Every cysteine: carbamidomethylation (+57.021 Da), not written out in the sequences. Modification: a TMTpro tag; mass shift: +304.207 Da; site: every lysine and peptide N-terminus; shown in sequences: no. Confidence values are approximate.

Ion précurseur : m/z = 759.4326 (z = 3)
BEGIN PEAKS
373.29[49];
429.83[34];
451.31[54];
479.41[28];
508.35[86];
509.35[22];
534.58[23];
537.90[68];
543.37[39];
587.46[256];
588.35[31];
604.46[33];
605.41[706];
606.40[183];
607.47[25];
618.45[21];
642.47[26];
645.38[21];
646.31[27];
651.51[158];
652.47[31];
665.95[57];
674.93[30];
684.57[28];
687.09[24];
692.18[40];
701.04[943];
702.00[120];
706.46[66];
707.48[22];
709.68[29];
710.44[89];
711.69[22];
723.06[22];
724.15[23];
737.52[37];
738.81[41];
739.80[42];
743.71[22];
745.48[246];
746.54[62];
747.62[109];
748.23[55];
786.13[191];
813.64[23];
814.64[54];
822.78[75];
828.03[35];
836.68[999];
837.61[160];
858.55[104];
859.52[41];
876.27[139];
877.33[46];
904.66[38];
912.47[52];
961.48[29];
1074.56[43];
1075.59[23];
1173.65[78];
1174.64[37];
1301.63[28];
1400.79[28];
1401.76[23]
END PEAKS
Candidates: {"YSSFGDLVQVLGTPGK": "very strong"}
Calculated mass: 2275.2709 Da
Cleavages seen: 9 of 15
Source protein: NHL repeat-containing protein 3 (NHLRC3, Q5JS37)
Identified fragments:
BEGIN PEAKS
373.29[49] (none);
429.83[34] (none);
451.31[54] (y1);
479.41[28] (none);
508.35[86] (y2);
509.35[22] (y2 isotope);
534.58[23] (none);
537.90[68] (none);
543.37[39] (none);
587.46[256] (b8++ or y3-H2O);
588.35[31] (none);
604.46[33] (none);
605.41[706] (y3);
606.40[183] (y3 isotope);
607.47[25] (none);
618.45[21] (none);
642.47[26] (none);
645.38[21] (none);
646.31[27] (none);
651.51[158] (b9++);
652.47[31] (none);
665.95[57] (none);
674.93[30] (none);
684.57[28] (none);
687.09[24] (none);
692.18[40] (none);
701.04[943] (b10++);
702.00[120] (none);
706.46[66] (y4);
707.48[22] (y4 isotope);
709.68[29] (none);
710.44[89] (none);
711.69[22] (none);
723.06[22] (none);
724.15[23] (none);
737.52[37] (none);
738.81[41] (none);
739.80[42] (none);
743.71[22] (none);
745.48[246] (y5-H2O);
746.54[62] (none);
747.62[109] (none);
748.23[55] (none);
786.13[191] (b12++);
813.64[23] (none);
814.64[54] (none);
822.78[75] (none);
828.03[35] (none);
836.68[999] (b13++);
837.61[160] (none);
858.55[104] (y6-H2O);
859.52[41] (none);
876.27[139] (b14-H2O++);
877.33[46] (none);
904.66[38] (none);
912.47[52] (none);
961.48[29] (b6);
1074.56[43] (b7);
1075.59[23] (b7 isotope);
1173.65[78] (b8);
1174.64[37] (b8 isotope);
1301.63[28] (b9);
1400.79[28] (b10);
1401.76[23] (b10 isotope)
END PEAKS

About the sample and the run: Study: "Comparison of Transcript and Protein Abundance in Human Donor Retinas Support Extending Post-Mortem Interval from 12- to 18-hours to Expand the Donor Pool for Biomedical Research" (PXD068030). The sample analysed here came from Homo sapiens. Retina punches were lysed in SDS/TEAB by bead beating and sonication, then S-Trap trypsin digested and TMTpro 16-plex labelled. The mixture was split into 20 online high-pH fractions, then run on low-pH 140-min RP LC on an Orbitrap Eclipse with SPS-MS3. Experimental condition: material: retina (macular punch inferior to fovea); mixed in multiplex: post-mortem interval 12 h and 18 h, 7 donors; fraction: high pH fraction 34% acetonitrile. Cleaved with trypsin. Instrument = Orbitrap Eclipse; fragmentation = CID. Fragment tolerance: 0.5 m/z.